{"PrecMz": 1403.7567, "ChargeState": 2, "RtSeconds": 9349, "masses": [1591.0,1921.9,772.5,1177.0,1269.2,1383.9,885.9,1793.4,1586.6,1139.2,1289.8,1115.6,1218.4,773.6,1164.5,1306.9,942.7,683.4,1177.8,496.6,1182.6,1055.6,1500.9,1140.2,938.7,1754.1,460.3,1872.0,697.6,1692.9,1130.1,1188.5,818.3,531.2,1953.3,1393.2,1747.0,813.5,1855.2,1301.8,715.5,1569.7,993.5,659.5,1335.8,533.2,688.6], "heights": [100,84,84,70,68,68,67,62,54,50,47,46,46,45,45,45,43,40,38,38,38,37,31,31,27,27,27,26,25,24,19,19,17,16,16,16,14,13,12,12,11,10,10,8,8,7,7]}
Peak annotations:
460.3	y4
715.5	y7 +ALA
772.5	y8 +G
1289.8	y12
1953.3	y18
1921.9	b17
531.2	b5 or y5
697.6	y7-H2O or a7
773.6	y8+i
Assignment: SAMQLPPETVYAQTLYQIGALATIAR
Probability correct: 90%
PTMs: none; Calculated mass: 2805.4735 Da; Bond coverage: 6 of 25; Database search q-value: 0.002; Organism: Escherichia coli; Neutral mass: 2805.499 Da

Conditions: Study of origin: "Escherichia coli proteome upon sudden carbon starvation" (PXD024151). Biological source: Escherichia coli. Sample details: material: cells. The protease here was trypsin. Spectra were acquired by CID fragmentation; the instrument was LTQ Orbitrap Elite. MS2 resolution: low (0.5 m/z tolerance).